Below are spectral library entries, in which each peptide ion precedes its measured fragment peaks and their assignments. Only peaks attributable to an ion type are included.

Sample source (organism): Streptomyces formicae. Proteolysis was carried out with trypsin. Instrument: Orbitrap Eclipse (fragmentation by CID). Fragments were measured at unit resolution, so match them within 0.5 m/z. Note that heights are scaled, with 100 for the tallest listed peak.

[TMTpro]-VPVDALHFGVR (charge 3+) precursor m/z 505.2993
404.3   100 b1
615.3   78 y5
478.3   69 y4
308.2   51 y5++
715.4   45 b4
400.2   43 y7++
786.5   38 b5
899.6   37 b6
518.8   24 b7++
331.2   22 y3
499.4   18 precursor-H2O+++
616.3   18 y5 isotope
592.3   15 b8++
479.3   14 y4 isotope
670.4   13 b10++
358.2   13 b4++
364.7   13 y6++
900.6   11 b6 isotope
914.5   11 y8
393.7   10 b5++
555.8   10 y10++
716.4   10 b4 isotope
728.4   10 y6
251.2   10 b2++
600.4   9 b3
787.4   9 b5 isotope
376.3   9 a1
1110.6   7 y10
457.8   7 y8++
620.8   6 b9++
405.3   6 b1 isotope
799.4   5 y7
915.5   5 y8 isotope
1111.6   4 y10 isotope
Reliability: 99%

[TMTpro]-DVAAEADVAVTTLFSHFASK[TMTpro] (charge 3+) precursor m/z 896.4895
538.3   100 y2
756.6   93 y4
609.4   89 y3
980.6   68 y6
1076.0   59 b18++
1127.7   58 y7
757.4   49 y4 isotope
981.6   45 y6 isotope
976.5   41 b7
451.4   34 y1
623.4   33 b10++
1135.1   32 y19++
977.5   32 b7 isotope
610.4   31 y3 isotope
1119.5   30 b19++
1040.0   27 b17++
1245.7   26 b10
771.8   26 y11++ or b13-H2O++
1146.6   24 b9
661.3   24 b4
590.3   24 b3
967.0   23 b16++
420.2   22 b1
722.4   21 y10++
1246.6   21 b10 isotope
715.4   20 b12-H2O++
488.8   20 b7++
958.5   19 b7-H2O
1147.6   19 b9 isotope
1442.8   18 y10
Reliability: 99%

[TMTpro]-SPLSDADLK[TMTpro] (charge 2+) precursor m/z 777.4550
1162.7   100 y8
990.5   99 b7
564.4   76 y2
750.5   55 y4
804.4   53 b5
392.2   44 b1
768.5   34 precursor-H2O++
1103.6   25 b8
451.3   24 y1
952.5   24 y6
602.4   19 b3
991.5   12 b7 isotope
865.6   11 y5
875.5   9 b6
689.6   7 b4
1144.6   7 y8-H2O
364.2   7 a1
581.8   6 y8++
679.4   5 y3
1065.7   4 y7
953.6   3 y6 isotope
805.4   2 b5 isotope
Reliability: 99%

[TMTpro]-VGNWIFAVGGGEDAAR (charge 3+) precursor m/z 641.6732
596.4   100 b8++
547.4   95 a3
732.4   89 y8
546.8   87 b7++
624.8   65 b9++
675.4   54 y7
733.4   48 y8 isotope
511.3   31 b6++
676.3   28 y7 isotope
618.3   27 y6
437.8   21 b5++
615.9   19 b9-H2O++
831.4   18 y9
874.5   14 b5
874.9   12 b15++
619.4   11 y6 isotope
1049.5   11 y11
761.5   11 b4
561.3   10 y5
832.4   9 y9 isotope
432.3   8 y4
839.5   7 b14++
1092.6   7 b7
902.4   7 y10
1050.5   6 y11 isotope
246.2   6 y2
416.2   6 y9++
451.8   5 y10++
746.4   5 b12++
1191.7   5 b8
525.2   5 y11++
681.9   4 b11++
Reliability: 99%

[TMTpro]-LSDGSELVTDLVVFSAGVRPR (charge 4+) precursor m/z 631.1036
709.0   100 y13++
758.4   99 y14++
815.4   48 y15++
893.5   41 b6
658.4   29 y12++
544.3   27 y10++
894.4   15 b6 isotope
880.0   13 y16++
677.4   13 b4
566.3   12 y5-H2O
767.4   10 b12++
1006.5   9 b7
600.9   9 y11++
746.4   8 b5-H2O
Reliability: 99%